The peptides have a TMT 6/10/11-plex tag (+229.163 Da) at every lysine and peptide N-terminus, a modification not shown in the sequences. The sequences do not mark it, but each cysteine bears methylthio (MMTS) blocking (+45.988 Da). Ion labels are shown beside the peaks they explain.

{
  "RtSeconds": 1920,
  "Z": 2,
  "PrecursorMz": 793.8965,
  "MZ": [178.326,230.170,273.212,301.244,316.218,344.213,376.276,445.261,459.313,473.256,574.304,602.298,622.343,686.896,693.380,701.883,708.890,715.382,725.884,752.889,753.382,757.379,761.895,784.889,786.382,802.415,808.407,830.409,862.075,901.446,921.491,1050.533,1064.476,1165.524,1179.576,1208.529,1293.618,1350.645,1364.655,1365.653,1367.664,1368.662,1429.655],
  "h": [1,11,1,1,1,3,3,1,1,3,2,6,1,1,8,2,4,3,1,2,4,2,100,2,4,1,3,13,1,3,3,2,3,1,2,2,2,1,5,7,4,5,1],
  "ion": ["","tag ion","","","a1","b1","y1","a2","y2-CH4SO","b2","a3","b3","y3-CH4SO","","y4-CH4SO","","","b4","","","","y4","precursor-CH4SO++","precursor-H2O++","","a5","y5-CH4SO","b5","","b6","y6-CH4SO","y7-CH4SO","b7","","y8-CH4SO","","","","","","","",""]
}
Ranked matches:
#1 NEELDAM(diox)M(ox)K (90%)
Modifications: dioxidation on M7 and oxidation on M8
Chemical formula: C59[13C]8H113N13[15N]2O24S2
Calculated monoisotopic mass: 1585.7733 Da
Precursor error: +3.2 ppm
Matched intensity: 77%
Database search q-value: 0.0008
Observed mass: 1585.778 Da

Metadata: Sampled organism(s): Mus musculus. Recorded for this sample: strain: C57BL/6J; material: quadriceps muscle; extract: TiO2 phosphopeptide enrichment (acetyl-lysine flow-through); sex: male; mixed groups: young, aged, aged + Corylin, pooled reference. Digestion: trypsin. The instrument in this experiment was Orbitrap Fusion Lumos.